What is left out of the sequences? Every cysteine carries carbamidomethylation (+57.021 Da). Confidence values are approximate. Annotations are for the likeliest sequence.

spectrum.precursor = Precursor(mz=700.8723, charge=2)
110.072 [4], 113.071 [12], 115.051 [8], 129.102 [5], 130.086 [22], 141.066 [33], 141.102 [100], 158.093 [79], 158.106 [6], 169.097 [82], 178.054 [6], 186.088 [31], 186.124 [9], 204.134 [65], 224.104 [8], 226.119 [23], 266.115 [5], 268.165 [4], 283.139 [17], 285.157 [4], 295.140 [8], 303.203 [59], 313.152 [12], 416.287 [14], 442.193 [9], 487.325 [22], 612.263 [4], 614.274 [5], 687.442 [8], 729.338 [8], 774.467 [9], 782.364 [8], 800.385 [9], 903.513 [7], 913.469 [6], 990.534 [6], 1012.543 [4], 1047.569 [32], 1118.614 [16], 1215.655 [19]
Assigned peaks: none
Suggested sequence: no confident match

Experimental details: The sample analysed here came from Cupriavidus necator H16. Experimental condition: strain: Re2058/pCB113 (derived from H16); material: promoter pull-down eluate from crude protein extract; medium: mineral salts medium with canola oil and urea; treatment: promoter DNA pull-down. The enzyme used for digestion was trypsin. Instrument of acquisition: Q Exactive HF. Peaks come from MaxQuant's processed lists, in which most multiply charged fragments are given as 1+.